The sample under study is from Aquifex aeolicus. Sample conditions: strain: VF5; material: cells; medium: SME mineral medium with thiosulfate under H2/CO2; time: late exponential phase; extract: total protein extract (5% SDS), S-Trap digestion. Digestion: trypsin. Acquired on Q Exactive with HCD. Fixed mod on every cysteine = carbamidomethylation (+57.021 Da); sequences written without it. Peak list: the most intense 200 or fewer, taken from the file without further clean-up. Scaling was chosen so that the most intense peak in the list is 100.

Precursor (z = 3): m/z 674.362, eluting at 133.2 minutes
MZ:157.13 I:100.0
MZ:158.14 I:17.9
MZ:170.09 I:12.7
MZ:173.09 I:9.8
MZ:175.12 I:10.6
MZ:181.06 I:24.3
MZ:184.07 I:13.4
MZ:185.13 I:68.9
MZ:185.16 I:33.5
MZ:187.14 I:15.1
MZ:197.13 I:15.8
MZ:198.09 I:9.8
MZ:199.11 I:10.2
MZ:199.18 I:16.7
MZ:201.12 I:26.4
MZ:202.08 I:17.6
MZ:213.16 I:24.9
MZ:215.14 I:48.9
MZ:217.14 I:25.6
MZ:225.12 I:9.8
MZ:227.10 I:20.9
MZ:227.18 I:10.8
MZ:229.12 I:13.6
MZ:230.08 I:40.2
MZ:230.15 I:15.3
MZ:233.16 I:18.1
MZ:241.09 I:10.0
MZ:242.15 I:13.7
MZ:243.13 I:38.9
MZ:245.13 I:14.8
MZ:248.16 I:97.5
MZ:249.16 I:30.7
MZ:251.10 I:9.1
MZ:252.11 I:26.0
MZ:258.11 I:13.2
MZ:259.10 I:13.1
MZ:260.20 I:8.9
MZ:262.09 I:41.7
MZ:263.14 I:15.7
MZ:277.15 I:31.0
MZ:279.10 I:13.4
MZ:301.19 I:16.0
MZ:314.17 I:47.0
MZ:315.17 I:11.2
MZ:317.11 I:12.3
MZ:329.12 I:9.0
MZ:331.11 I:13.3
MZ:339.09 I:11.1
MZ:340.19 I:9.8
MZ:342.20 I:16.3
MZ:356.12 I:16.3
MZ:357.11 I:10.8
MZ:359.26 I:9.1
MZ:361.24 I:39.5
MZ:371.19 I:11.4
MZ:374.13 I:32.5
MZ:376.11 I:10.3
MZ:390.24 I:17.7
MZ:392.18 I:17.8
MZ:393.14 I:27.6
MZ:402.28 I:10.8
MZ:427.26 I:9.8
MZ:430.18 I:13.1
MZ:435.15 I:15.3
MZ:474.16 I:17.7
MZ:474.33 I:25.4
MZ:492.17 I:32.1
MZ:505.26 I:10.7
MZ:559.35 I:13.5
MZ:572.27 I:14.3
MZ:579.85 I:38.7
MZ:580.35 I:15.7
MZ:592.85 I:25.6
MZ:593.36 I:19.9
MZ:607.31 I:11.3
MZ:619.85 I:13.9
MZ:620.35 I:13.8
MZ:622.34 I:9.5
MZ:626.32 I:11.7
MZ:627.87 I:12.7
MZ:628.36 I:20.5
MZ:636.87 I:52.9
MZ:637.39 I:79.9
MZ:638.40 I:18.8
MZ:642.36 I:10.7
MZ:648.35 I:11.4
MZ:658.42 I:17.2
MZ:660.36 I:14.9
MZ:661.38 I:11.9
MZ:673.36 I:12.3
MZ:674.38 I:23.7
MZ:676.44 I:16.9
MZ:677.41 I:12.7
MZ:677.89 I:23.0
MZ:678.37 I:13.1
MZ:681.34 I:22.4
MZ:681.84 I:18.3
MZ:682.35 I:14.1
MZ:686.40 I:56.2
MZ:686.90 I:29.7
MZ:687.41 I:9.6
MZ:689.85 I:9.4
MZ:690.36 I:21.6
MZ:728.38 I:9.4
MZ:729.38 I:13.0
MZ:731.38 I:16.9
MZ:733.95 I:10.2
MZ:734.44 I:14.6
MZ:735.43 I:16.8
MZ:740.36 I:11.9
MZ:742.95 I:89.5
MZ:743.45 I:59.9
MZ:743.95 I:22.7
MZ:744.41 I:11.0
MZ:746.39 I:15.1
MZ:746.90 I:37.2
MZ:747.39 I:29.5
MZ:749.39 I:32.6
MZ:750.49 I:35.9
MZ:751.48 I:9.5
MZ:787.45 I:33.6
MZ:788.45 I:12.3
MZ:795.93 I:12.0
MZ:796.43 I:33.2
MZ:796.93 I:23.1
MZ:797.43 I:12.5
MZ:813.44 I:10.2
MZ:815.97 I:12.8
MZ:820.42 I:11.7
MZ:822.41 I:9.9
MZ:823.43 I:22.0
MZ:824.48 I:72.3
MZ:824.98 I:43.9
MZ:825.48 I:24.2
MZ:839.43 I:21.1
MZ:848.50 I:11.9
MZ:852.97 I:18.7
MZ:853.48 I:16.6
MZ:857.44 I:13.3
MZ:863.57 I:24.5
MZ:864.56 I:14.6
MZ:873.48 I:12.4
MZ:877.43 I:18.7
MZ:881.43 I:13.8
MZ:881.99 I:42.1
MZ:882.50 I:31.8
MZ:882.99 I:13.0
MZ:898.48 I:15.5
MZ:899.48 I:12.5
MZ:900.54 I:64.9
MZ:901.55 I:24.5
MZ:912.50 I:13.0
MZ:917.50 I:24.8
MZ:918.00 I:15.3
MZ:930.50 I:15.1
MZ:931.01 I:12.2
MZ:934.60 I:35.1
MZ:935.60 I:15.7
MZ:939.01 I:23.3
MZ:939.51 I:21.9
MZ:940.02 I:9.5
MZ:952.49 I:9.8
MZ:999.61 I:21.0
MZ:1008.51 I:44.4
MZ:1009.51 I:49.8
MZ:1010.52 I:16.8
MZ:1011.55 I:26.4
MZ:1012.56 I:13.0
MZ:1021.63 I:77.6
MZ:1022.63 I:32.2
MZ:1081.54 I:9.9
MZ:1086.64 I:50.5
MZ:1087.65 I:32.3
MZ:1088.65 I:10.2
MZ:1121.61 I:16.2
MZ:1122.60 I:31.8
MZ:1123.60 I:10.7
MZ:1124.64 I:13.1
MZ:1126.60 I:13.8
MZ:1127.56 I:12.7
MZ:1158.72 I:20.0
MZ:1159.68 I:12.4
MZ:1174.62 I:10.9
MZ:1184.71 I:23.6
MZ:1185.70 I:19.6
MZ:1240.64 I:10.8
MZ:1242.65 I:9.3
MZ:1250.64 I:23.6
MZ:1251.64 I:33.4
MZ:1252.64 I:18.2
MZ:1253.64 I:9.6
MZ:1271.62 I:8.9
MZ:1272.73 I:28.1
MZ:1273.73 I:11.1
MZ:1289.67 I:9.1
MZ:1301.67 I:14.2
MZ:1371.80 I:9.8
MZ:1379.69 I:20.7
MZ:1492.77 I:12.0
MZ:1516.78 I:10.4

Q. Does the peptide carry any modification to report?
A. The answer is no.

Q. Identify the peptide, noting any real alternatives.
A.
- GSNDYLVNHSALIYLITK	99%

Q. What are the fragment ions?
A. y2-H2O 230.15 | b3-H2O 241.09 | y2 248.16 | b3 259.10 | internal SND 317.11 | b4-H2O 356.12 | b4-NH3 357.11 | y3 361.24 | b4 374.13 | internal LIY 390.24 | internal DYL 392.18 | internal NDY 393.14 | y4 474.33 | y10++ 579.85 | y10++ 13C 580.35 | y11-H2O++ 627.87 | y11-NH3++ 628.36 | y11++ 636.87 | y5 637.39 | y12-NH3++ 677.89 | y12++ 686.40 | y12++ 13C 686.90 | y12++ 13C2 687.41 | y13-H2O++ 733.95 | y13-NH3++ 734.44 | y13++ 742.95 | y13++ 13C 743.45 | y13++ 13C2 743.95 | y14-NH3++ 815.97 | b15-NH3++ 822.41 | y14++ 824.48 | y14++ 13C 824.98 | y14++ 13C2 825.48 | y7 863.57 | y15-NH3++ 873.48 | y15++ 881.99 | y15++ 13C 882.50 | y15++ 13C2 882.99 | y16-NH3++ 930.50 | y16-NH3++ 13C 931.01 | y8 934.60 | y8 13C 935.60 | y16++ 939.01 | y16++ 13C 939.51 | y16++ 13C2 940.02 | y9 1021.63 | y9 13C 1022.63 | y11 1272.73 | y11 13C 1273.73 | y12 1371.80
Looks chimeric with: AGKPFFTIEPEIVDKDGNKVPPNTVGFLVIK (5+, m/z 674.77): y2 260.20 | y3 359.26 | b6 648.35 | y6 676.44 | b7 749.39 | y10 1087.65 | y11 1184.71